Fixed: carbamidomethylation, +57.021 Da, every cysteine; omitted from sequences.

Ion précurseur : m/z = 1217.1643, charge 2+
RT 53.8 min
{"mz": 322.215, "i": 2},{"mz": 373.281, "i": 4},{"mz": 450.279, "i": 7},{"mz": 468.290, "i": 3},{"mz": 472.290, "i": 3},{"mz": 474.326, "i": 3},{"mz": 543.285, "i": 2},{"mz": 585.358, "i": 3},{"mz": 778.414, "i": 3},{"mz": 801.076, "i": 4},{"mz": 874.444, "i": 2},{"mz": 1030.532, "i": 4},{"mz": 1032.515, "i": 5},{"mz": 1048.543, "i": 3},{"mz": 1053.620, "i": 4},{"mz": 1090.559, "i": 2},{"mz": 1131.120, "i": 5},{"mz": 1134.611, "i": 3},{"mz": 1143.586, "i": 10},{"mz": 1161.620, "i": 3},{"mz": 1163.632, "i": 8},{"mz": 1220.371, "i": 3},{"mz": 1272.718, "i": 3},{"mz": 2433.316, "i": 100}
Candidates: {"ATVTIVNDSFIPEQEITTTLIK": "highly likely, 90%"}
Modified residues: none
Chemical formula: C109H181N25O37
Calculated monoisotopic mass: 2432.3050 Da
Intensity explained: 75%
Cleavages seen: 6 of 21
Protein match: UDP-3-O-acylglucosamine N-acyltransferase (lpxD, A0A1M5SPK6)
Location: 55-76
Taxon: Flavobacterium johnsoniae
Precursor neutral mass: 2432.314 Da
Residues whose order the peaks leave open: A1-T2, V3-V6, N7-F10, P12-T18, L20-K22
Peak annotations:
373.28,y3
474.33,y4
1272.72,y11
1131.12,y20 2+
585.36,b6
1048.54,b10
1161.62,b11
468.29,b5-H2O
1030.53,b10-H2O
1143.59,b11-H2O
2433.32,parent

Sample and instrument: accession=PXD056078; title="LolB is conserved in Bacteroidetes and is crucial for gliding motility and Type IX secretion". The sample analysed here came from Flavobacterium johnsoniae. The enzyme used for digestion was trypsin. Note that the instrument was timsTOF Pro.